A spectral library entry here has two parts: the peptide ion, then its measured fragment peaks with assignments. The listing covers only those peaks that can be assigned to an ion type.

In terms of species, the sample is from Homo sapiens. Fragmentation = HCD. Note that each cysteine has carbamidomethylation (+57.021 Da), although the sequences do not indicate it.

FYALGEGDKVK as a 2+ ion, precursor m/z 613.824
- 120.081/53 <immonium F>
- 129.102/26 <y1-H2O>
- 130.086/10 <y1-NH3>
- 136.076/60 <immonium Y>
- 147.112/7 <y1>
- 235.108/5 <internal-YA>
- 283.143/100 <a2>
- 311.139/64 <b2>
- 374.276/20 <y3>
- 382.175/54 <b3>
- 546.324/8 <y5>
- 732.387/70 <y7>
- 845.463/36 <y8>
- 916.507/79 <y9>
Posterior probability: 99%

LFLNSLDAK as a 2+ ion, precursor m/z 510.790
- 120.083/100 <immonium F>
- 129.104/26 <y1-H2O>
- 130.088/11 <y1-NH3>
- 147.115/22 <y1>
- 200.142/6 <y2-H2O>
- 201.126/11 <y2-NH3>
- 218.153/28 <y2>
- 228.137/9 <internal-LN>
- 233.168/94 <a2>
- 261.163/42 <b2>
- 315.172/9 <y3-H2O>
- 316.159/7 <y3-NH3>
- 333.184/17 <y3>
- 430.199/8 <internal-NSLD>
- 446.268/6 <y4>
- 533.302/23 <y5>
- 630.319/6 <y6-NH3>
- 647.345/50 <y6>
- 743.398/6 <y7-NH3>
- 760.430/97 <y7>
- 907.503/26 <y8>
Posterior probability: 99%